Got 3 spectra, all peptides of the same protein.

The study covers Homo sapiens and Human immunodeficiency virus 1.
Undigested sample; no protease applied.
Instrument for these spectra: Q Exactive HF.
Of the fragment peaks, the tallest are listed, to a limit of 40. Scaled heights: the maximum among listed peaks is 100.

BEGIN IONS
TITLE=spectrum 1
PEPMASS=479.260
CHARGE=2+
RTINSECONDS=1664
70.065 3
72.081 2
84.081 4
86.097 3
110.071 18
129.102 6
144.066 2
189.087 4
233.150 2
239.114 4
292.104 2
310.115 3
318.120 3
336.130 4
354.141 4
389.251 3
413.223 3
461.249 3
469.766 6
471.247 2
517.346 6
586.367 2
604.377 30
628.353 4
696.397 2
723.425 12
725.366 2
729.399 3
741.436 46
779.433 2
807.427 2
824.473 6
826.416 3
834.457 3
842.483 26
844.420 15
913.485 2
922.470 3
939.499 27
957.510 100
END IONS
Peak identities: y2 233.150, y3 389.251, y4 517.346, y5 604.377, y6 741.436, y7 842.483, b3 354.141, b6 725.366, b7 826.416, y5-H2O 586.367, y6-H2O 723.425, y7-H2O 824.473, b3-H2O 336.130, a2 189.087, p 957.510, TH internal 239.114, immonium K-NH3 84.081, immonium L/I 86.097, immonium H 110.071
Sequence: DTHSKRTL
ID confidence: 0.99

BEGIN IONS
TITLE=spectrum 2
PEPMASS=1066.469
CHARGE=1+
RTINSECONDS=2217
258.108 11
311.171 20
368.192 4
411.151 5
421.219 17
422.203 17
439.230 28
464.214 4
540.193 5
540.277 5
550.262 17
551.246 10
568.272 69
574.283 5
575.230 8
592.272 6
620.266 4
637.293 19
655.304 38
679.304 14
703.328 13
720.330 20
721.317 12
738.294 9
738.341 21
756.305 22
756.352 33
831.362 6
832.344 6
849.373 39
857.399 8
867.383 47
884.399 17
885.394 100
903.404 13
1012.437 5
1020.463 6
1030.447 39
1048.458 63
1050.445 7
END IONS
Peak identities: y6 756.305, y7 884.399, b3 311.171, b4 439.230, b5 568.272, b6 655.304, b7 756.352, b8 885.394, y6-H2O 738.294, b4-H2O 421.219, b4-NH3 422.203, b5-H2O 550.262, b5-NH3 551.246, b6-H2O 637.293, b7-H2O 738.341, b8-H2O 867.383, a5 540.277, a8 857.399, p-H2O 1048.458, QE internal 258.108
Sequence: [-17.0265]-QAKQESTEY
ID confidence: 0.99

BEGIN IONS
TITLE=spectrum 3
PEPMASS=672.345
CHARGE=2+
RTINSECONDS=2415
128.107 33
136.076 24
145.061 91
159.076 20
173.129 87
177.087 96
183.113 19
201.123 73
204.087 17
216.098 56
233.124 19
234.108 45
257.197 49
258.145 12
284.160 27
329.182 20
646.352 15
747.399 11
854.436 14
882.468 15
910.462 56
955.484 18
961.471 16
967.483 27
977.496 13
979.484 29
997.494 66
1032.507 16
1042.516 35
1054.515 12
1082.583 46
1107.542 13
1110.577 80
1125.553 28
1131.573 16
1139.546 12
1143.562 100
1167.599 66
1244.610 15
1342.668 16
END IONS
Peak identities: y2 177.087, y3 234.108, y8 854.436, y9 955.484, y10 1042.516, y11 1143.562, y12 1244.610, b2 201.123, b6 646.352, b7 747.399, b8 910.462, b9 997.494, b10 1110.577, b11 1167.599, y2-H2O 159.076, y3-H2O 216.098, y4-H2O 329.182, y11-H2O 1125.553, b2-H2O 183.113, b3-H2O 284.160, b9-H2O 979.484, a2 173.129, a8 882.468, a10 1082.583, GS internal 145.061, SLG internal 258.145, immonium Y 136.076
Sequence: VTTSTRTYSLGSA
ID confidence: 0.99

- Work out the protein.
  Vimentin (VIM, P08670, Homo sapiens).

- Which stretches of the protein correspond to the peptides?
  VTTSTRTYSLGSA (31-43), QAKQESTEY (311-319), DTHSKRTL (435-442).

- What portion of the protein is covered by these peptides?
  The peptides cover 30 of the 466 residues, i.e. 6%.